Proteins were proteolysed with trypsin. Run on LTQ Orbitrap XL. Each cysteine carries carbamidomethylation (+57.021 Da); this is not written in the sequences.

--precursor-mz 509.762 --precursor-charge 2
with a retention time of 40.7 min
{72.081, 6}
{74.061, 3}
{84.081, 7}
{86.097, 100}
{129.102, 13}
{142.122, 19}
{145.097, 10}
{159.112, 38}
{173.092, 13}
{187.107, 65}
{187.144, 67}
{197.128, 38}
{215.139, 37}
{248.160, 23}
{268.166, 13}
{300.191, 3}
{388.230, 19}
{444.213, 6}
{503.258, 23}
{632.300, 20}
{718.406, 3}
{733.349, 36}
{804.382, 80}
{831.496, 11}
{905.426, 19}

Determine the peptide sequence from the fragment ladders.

Precursor m/z 509.762 at 2+ works out to 1017.509 Da neutral mass.

Reading from the C-terminal end, the y series starts at water plus a proton (19.018):
y? 388.230: +369.212 = an unassigned stretch
y? 503.258: +115.028 = D
y? 632.300: +129.042 = E
y? 733.349: +101.049 = T
y? 804.382: +71.033 = A
y? 905.426: +101.044 = T
The whole peptide (MH+) lies 113.09 above the last y ion, matching L/I

What the steps support is LTATED(369.212 Da); they leave the rest open. Each L may be isoleucine.

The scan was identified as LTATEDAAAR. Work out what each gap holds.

369.212 = AAAR (calculated 369.212)
The whole peptide comes to 1017.509 Da, against 1017.509 measured.

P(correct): 99%
Annotation: [(74.061, "imm. T"), (86.097, "imm. L/I"), (145.097, "internal TA-CO"), (173.092, "internal TA"), (187.144, "a2"), (197.128, "b2-H2O"), (215.139, "b2"), (268.166, "b3-H2O"), (388.230, "y4"), (444.213, "y9-H2O(2+)"), (503.258, "y5"), (632.300, "y6"), (733.349, "y7"), (804.382, "y8"), (905.426, "y9")]